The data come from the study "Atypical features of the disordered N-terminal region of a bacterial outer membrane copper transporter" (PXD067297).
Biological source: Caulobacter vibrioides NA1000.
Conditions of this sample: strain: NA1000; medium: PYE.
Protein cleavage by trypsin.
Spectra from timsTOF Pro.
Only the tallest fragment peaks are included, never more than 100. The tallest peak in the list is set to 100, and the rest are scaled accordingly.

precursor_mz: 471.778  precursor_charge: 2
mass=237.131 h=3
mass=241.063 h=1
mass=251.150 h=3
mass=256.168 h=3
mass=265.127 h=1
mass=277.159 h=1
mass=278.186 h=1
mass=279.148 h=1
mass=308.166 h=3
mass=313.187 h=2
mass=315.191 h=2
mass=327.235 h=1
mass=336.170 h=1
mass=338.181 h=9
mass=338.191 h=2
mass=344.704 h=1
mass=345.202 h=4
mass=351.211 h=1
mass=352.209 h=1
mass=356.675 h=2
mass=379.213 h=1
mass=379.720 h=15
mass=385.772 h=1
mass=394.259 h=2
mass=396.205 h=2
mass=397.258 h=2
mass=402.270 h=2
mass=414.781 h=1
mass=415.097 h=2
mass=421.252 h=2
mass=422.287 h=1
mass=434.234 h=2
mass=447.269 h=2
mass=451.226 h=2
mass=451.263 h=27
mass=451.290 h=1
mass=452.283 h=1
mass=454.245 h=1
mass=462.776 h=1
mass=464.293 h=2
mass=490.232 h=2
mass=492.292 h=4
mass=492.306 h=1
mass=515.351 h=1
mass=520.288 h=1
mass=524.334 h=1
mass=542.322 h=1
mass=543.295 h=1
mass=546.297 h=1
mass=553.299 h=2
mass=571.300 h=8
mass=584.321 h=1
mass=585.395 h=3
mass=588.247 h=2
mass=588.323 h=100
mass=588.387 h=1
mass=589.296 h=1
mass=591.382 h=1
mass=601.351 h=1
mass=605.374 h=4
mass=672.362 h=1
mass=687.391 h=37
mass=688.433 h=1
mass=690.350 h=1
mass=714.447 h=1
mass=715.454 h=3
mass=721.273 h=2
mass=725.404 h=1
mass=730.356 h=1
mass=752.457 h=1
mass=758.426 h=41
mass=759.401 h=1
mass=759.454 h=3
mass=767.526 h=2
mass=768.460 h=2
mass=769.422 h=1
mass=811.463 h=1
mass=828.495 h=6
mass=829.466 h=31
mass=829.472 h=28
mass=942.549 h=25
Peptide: LAAVHIYR
Confidence in the match: secure
Lower-ranked matches: none found
Modifications: none
Calculated monoisotopic mass: 941.5447 Da
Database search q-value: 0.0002
Peptide ends: one end was not made by the enzyme
Identified fragments: {"y2": 338.181, "y3": 451.263, "y4": 588.323, "y5": 687.391, "y6": 758.426, "y6^2+": 379.720, "y7": 829.466, "b3": 256.168, "b5": 492.292, "b6": 605.374, "y3-17": 434.234, "y4-17": 571.300, "a5": 464.293, "precursor-18^2+": 462.776, "precursor": 942.549, "int. VH": 237.131, "int. HI": 251.150, "int. AVHI": 421.252}